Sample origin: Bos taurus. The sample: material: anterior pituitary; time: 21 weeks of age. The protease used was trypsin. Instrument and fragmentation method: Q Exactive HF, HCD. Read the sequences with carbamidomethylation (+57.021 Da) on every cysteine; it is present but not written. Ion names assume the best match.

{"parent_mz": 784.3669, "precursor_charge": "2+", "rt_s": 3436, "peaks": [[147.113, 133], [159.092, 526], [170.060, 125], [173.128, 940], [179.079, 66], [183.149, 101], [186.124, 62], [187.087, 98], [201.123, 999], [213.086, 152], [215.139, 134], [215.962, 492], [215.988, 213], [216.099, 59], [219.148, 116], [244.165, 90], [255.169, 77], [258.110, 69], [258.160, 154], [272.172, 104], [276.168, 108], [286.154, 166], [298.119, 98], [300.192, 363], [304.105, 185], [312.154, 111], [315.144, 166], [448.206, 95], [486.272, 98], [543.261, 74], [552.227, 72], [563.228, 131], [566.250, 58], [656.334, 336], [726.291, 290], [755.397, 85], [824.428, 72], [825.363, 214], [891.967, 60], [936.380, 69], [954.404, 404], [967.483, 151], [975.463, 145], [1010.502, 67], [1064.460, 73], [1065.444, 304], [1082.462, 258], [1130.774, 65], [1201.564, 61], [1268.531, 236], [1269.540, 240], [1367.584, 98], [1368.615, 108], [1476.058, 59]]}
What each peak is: 147.113 [y1 +K], 448.206 [y4 +DEG], 563.228 [y5 +D], 726.291 [y6 +Y], 825.363 [y7 +V], 954.404 [y8 +E], 1082.462 [y9 +Q], 1268.531 [y10 +W], 1367.584 [y11 +V], 201.123 [b2 +SI], 300.192 [b3 +V], 486.272 [b4 +W], 186.124 [y2-H2O], 936.380 [y8-H2O], 1064.460 [y9-H2O], 1065.444 [y9-NH3], 824.428 [b7-H2O], 173.128 [a2], 258.110 [int QE], 258.160 [int VW-CO], 286.154 [int VW], 315.144 [int WQ], 159.092 [W immonium], 1269.540 [y10 M+1]
Suggested sequence: SIVWQEVYDDEGK
Reliability: near certain
PTMs: none
Chemical formula: C70H102N16O25
Precursor mass error: -0.6 ppm
Explained intensity: 63%
Bonds covered: 9 of 12
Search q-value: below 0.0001
Taxon: Bos taurus
Residues the ladder does not order: S1-I2, D10-G12